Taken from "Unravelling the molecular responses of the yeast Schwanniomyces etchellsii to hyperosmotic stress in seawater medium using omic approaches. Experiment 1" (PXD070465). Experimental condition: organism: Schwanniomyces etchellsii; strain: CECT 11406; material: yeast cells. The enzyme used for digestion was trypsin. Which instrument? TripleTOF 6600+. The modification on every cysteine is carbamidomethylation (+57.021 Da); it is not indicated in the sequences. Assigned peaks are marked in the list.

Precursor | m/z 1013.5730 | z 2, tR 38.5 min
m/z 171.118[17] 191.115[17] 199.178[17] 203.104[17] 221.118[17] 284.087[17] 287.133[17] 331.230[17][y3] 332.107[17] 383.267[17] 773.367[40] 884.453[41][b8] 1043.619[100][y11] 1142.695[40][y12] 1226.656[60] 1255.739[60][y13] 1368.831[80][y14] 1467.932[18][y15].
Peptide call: MQNANVLIVGLSGLGVEIAK - good, 90%
Formula: C89H156N24O27S
Calculated mass: 2025.1292 Da
Precursor mass error: +1.1 ppm
Bonds covered: 6 of 19
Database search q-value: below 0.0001
Observed mass: 2025.131 Da
Order taken from the database: M1-N5, G10-E17, I18-K20